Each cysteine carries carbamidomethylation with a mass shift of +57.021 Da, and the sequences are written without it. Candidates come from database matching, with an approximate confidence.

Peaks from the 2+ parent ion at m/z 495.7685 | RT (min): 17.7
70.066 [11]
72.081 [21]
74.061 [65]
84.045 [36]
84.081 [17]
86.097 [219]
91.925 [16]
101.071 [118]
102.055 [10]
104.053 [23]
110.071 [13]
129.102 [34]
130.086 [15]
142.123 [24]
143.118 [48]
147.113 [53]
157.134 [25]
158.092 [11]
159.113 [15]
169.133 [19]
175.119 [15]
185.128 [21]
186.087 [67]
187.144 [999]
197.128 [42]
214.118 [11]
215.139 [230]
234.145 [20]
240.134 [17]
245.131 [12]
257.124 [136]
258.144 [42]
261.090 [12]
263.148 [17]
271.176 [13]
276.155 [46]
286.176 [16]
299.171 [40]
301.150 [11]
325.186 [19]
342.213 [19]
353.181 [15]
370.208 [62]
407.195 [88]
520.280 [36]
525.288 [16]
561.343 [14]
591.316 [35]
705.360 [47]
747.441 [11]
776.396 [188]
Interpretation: TLANALMEK (very strong)
Modifications: none
Calculated monoisotopic mass: 989.5216 Da
Precursor error: +0.9 ppm
Matched intensity: 85%
Backbone bonds with an ion: 7 of 8
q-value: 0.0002
Protein: Serine hydroxymethyltransferase (glyA, A3DEB1)
Location: 294-302
Organism: Acetivibrio thermocellus
Stretches of unproven order: T1-L2
Ion assignments:
70.066 [11] ?
72.081 [21] ?
74.061 [65] a1
84.045 [36] immonium E-H2O
84.081 [17] immonium K-NH3
86.097 [219] immonium L/I
91.925 [16] ?
101.071 [118] ?
102.055 [10] immonium E
104.053 [23] immonium M
110.071 [13] ?
129.102 [34] y1-H2O
130.086 [15] y1-NH3
142.123 [24] ?
143.118 [48] ?
147.113 [53] y1
157.134 [25] int. LA-CO
158.092 [11] int. AN-CO
159.113 [15] ?
169.133 [19] ?
175.119 [15] ?
185.128 [21] int. LA
186.087 [67] int. AN
187.144 [999] a2
197.128 [42] b2-H2O
214.118 [11] ?
215.139 [230] b2
234.145 [20] ?
240.134 [17] ?
245.131 [12] int. LM
257.124 [136] int. ANA
258.144 [42] y2-H2O
261.090 [12] int. ME
263.148 [17] ?
271.176 [13] ?
276.155 [46] y2
286.176 [16] b3
299.171 [40] int. LAN
301.150 [11] ?
325.186 [19] ?
342.213 [19] ?
353.181 [15] y6^2
370.208 [62] int. LANA
407.195 [88] y3
520.280 [36] y4
525.288 [16] ?
561.343 [14] ?
591.316 [35] y5
705.360 [47] y6
747.441 [11] ?
776.396 [188] y7

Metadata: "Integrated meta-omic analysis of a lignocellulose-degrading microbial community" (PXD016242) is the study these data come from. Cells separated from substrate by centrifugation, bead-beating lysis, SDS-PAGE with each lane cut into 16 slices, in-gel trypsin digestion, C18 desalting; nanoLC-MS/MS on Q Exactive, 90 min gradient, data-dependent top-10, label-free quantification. The sample: organism: SEM1b microbial consortium (Ruminiclostridium thermocellum, Coprothermobacter proteolyticus, Methanothermobacter thermautotrophicus and others); material: cells from culture; medium: spruce cellulose medium; time: 13 h. Enzymatic digestion was performed using trypsin. MS/MS on Q Exactive, fragmentation by HCD.